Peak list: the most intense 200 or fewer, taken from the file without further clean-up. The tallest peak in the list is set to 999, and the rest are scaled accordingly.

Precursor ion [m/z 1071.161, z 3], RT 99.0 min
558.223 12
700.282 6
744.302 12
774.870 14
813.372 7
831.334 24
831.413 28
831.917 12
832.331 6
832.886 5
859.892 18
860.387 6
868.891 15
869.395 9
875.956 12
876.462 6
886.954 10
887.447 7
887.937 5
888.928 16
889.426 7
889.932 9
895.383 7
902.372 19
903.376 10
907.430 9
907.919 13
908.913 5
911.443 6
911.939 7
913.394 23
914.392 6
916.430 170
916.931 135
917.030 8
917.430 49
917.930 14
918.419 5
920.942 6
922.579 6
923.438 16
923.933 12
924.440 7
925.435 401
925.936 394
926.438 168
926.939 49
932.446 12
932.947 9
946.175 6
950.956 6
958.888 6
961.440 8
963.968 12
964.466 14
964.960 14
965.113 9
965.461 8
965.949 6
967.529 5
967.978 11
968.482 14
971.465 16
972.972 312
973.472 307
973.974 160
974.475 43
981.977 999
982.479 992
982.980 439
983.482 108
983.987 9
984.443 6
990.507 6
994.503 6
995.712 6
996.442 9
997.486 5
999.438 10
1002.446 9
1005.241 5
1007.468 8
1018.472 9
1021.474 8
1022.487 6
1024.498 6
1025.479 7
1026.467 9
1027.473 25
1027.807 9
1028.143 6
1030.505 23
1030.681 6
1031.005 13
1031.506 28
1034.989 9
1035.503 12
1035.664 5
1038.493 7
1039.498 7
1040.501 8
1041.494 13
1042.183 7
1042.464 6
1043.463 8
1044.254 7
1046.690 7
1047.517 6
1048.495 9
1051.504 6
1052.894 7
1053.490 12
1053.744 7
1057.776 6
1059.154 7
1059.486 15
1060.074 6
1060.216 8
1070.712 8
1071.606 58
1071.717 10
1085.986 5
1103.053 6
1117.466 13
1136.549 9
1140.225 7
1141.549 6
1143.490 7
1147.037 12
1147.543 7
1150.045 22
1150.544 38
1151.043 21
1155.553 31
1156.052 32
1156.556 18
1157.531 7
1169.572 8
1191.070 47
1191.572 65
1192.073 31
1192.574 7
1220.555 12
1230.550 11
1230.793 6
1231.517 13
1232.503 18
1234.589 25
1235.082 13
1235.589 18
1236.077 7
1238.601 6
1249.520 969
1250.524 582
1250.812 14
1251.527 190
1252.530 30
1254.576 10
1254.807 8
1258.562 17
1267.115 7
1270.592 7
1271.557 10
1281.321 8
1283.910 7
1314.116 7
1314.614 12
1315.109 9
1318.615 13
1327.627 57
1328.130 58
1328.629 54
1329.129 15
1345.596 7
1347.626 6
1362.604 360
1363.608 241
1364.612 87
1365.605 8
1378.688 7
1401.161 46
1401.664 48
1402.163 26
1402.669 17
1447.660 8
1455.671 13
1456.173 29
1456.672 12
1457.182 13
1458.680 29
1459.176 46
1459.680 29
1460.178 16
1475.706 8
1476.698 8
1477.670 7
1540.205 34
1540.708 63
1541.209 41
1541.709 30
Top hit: SVDPGEDNVTEQTNHIIIPSYASWFDYN
How sure: confident, 99%
Molecular formula: C143H203N35O50 | Bonds covered: 16 of 27 | Protein's organism: Mus musculus | Neutral mass: 3210.461 Da | Termini: one end was not made by the enzyme | Residues the ladder does not order: S1-D3, P4-E6, N8-V9, T10-E11, Q12-I16, S20-Y21
Peaks accounted for: y4 at 558.223 | b7 at 700.282 | y5 at 744.302 | y6 at 831.334 | y6 isotope at 832.331 | b16-18^2+ at 859.892 | b16-18^2+ isotope at 860.387 | b16^2+ at 868.891 | b16^2+ isotope at 869.395 | b9-18 at 895.383 | y7 at 902.372 | y7 isotope at 903.376 | y15-18^2+ at 911.443 | y15-18^2+ isotope at 911.939 | b9 at 913.394 | b9 isotope at 914.392 | b17-18^2+ at 916.430 | b17-18^2+ isotope at 916.931 | b17-18^2+ 2nd isotope at 917.430 | b17-18^2+ 3rd isotope at 917.930 | b17^2+ at 925.435 | b17^2+ isotope at 925.936 | b17^2+ 2nd isotope at 926.438 | b17^2+ 3rd isotope at 926.939 | b18-18^2+ at 972.972 | b18-18^2+ isotope at 973.472 | b18-18^2+ 2nd isotope at 973.974 | b18-18^2+ 3rd isotope at 974.475 | b18^2+ at 981.977 | b18^2+ isotope at 982.479 | b18^2+ 2nd isotope at 982.980 | b18^2+ 3rd isotope at 983.482 | b19^2+ at 1030.505 | b19^2+ isotope at 1031.005 | b19^2+ 2nd isotope at 1031.506 | y17^2+ at 1034.989 | b11 at 1143.490 | b21-17^2+ at 1147.037 | b21-17^2+ isotope at 1147.543 | y19^2+ at 1150.045 | y19^2+ isotope at 1150.544 | y19^2+ 2nd isotope at 1151.043 | b21^2+ at 1155.553 | b21^2+ isotope at 1156.052 | b21^2+ 2nd isotope at 1156.556 | b22^2+ at 1191.070 | b22^2+ isotope at 1191.572 | b22^2+ 2nd isotope at 1192.073 | b22^2+ 3rd isotope at 1192.574 | y10-18 at 1231.517 | y10-17 at 1232.503 | b23^2+ at 1234.589 | b23^2+ isotope at 1235.082 | b23^2+ 2nd isotope at 1235.589 | y10 at 1249.520 | y10 isotope at 1250.524 | y10 2nd isotope at 1251.527 | y10 3rd isotope at 1252.530 | y22^2+ at 1314.116 | y22^2+ isotope at 1314.614 | y22^2+ 2nd isotope at 1315.109 | b24-18^2+ at 1318.615 | b24^2+ at 1327.627 | b24^2+ isotope at 1328.130 | b24^2+ 2nd isotope at 1328.629 | b24^2+ 3rd isotope at 1329.129 | y11 at 1362.604 | y11 isotope at 1363.608 | y11 2nd isotope at 1364.612 | y11 3rd isotope at 1365.605 | b25^2+ at 1401.161 | b25^2+ isotope at 1401.664 | b25^2+ 2nd isotope at 1402.163 | b25^2+ 3rd isotope at 1402.669 | y25^2+ at 1455.671 | y25^2+ isotope at 1456.173 | y25^2+ 2nd isotope at 1456.672 | y25^2+ 3rd isotope at 1457.182 | b26^2+ at 1458.680 | b26^2+ isotope at 1459.176 | b26^2+ 2nd isotope at 1459.680 | b26^2+ 3rd isotope at 1460.178 | b27^2+ at 1540.205 | b27^2+ isotope at 1540.708 | b27^2+ 2nd isotope at 1541.209 | b27^2+ 3rd isotope at 1541.709

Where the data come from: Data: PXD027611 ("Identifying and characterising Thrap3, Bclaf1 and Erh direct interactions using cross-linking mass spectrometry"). The sample under study is from Mus musculus. Recorded for this sample: strain: mouse embryonic stem cells; material: nuclear extract; treatment: DSSO cross-linking; extract: anti-ARID1A immunoprecipitation, high-pH reversed-phase fractionated. The protease here was trypsin. The instrument was Orbitrap Fusion Lumos, and the fragmentation method was CID.